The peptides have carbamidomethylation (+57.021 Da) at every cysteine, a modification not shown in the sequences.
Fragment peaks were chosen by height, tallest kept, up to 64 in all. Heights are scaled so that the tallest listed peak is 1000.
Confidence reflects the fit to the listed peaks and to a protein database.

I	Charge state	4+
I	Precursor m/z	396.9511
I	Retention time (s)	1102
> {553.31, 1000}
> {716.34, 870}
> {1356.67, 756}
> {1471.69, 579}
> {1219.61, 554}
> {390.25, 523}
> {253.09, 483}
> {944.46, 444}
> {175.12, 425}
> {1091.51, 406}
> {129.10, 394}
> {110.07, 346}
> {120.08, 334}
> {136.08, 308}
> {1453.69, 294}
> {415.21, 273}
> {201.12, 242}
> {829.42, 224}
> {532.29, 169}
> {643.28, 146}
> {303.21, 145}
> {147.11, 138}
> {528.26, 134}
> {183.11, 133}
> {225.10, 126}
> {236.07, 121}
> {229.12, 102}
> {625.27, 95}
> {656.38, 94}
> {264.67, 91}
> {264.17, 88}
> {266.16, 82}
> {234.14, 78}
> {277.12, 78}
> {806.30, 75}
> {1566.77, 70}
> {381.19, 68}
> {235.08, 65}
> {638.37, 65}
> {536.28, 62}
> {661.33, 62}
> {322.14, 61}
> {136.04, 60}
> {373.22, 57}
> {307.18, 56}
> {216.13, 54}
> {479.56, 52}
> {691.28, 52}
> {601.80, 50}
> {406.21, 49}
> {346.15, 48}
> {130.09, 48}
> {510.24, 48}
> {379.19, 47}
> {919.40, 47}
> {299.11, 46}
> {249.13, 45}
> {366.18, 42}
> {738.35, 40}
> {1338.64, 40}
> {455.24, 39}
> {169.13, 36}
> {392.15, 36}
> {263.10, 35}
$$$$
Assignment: LDHKFDLM(diox)YSKR (0.90)
Elemental formula: C70H109N19O21S
Theoretical neutral mass: 1583.7766 Da
Share of listed intensity explained: 78%
Cleavages seen: 11 of 11
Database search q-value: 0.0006
Organism: Sordaria macrospora
Stretches of unproven order: none
Peak labels: 110.07 [Imm-H], 120.08 [Imm-F], 136.08 [Imm-Y], 175.12 [y_1], 201.12 [a_2], 216.13 [int. SK], 225.10 [int. DH-28], 229.12 [b_2], 249.13 [int. LM(diox)-28], 253.09 [int. DH], 263.10 [int. FD], 266.16 [int. HK], 277.12 [int. LM(diox)], 303.21 [y_2], 366.18 [b_3], 373.22 [y_3-17], 381.19 [int. DHK], 390.25 [y_3], 392.15 [int. DLM(diox)], 406.21 [y_6-18^2], 415.21 [y_6^2], 528.26 [int. DHKF], 536.28 [y_4-17], 553.31 [y_4], 601.80 [y_9-17^2], 716.34 [y_5], 738.35 [b_6-18], 829.42 [y_6], 944.46 [y_7], 1091.51 [y_8], 1219.61 [y_9], 1356.67 [y_10], 1453.69 [y_11-18], 1471.69 [y_11]

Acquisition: Sample from Sordaria macrospora. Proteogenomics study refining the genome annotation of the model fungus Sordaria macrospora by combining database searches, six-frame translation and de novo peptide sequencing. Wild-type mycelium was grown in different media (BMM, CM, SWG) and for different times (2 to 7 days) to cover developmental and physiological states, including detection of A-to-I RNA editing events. Conditions of this sample: strain: R19027 (wild type); genotype: wild type; genome: PRJNA391581; material: mycelium; time: 7 days; medium: BMM liquid medium; method: trypsin digestion, pH 8. Digestion of the proteins employed trypsin.